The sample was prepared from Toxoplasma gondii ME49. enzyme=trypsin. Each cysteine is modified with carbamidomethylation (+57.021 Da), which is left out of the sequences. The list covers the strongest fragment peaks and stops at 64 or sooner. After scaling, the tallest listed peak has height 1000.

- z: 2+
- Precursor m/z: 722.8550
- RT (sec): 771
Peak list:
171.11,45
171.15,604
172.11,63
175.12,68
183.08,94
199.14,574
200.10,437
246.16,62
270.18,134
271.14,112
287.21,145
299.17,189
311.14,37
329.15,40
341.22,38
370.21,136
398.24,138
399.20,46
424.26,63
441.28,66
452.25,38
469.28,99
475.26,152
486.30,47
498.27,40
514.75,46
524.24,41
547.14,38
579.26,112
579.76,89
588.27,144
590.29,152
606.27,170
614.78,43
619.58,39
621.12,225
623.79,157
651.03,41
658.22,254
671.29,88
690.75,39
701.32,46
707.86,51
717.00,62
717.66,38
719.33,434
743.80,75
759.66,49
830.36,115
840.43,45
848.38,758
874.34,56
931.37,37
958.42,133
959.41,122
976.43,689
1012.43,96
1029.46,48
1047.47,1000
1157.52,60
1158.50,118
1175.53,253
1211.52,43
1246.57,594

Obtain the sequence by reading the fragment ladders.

Neutral mass 1443.695 Da (precursor m/z 722.8550, 2+).

Start at 19.018 (water plus a proton) and follow the y series from the C-terminus:
y1 175.12: +156.10 = R
y2 246.16: +71.04 = A
y4 475.26: +229.10 = tentatively Q + T, order unknown
y5 590.29: +115.03 = D
y6 719.33: +129.04 = E
y7 848.38: +129.05 = E
y8 976.43: +128.05 = Q
y9 1047.47: +71.04 = A
y10 1175.53: +128.06 = Q
y11 1246.57: +71.04 = A
MH+ - last y ion: 198.13 = maybe V + V

b ions: N-terminus first, starting mass one proton (1.007):
b2 199.14: +198.13 = maybe V + V
b3 270.18: +71.04 = A
b4 398.24: +128.06 = Q
b5 469.28: +71.04 = A

These steps get as far as <198.13>AQAQEED<229.10>AR, leaving the gaps open.

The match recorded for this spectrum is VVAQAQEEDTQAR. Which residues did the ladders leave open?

198.13: VV, 198.137 by calculation
229.10: TQ, 229.106 by calculation
Total: 1443.695 Da calculated, 1443.695 Da from the precursor.

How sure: 99%
Fragment assignments:
* 1047.47 = y9
* 848.38 = y7
* 976.43 = y8
* 171.15 = a2
* 1246.57 = y11
* 199.14 = b2
* 200.10 = internal-AQ
* 719.33 = y6
* 1175.53 = y10
* 299.17 = internal-VAQ
* 623.79 = y11 2+
* 475.26 = y4
* 590.29 = y5
* 588.27 = y10 2+
* 398.24 = b4
* 370.21 = internal-VAQA
* 270.18 = b3
* 958.42 = y8-H2O
* 959.41 = y8-NH3
* 1158.50 = y10-NH3
* 830.36 = y7-H2O
* 271.14 = internal-AQA
* 579.26 = y10-H2O 2+
* 469.28 = b5
* 579.76 = y10-NH3 2+
* 175.12 = y1
* 441.28 = a5
* 172.11 = internal-AQ-CO
* 246.16 = y2
* 1157.52 = y10-H2O
* 1029.46 = y9-H2O
* 701.32 = y6-H2O
* 399.20 = internal-AQAQ
* 171.11 = internal-VA
* 614.78 = y11-H2O 2+
* 524.24 = y9 2+
* 329.15 = internal-AQE
* 452.25 = b5-NH3
* 311.14 = internal-AQE-H2O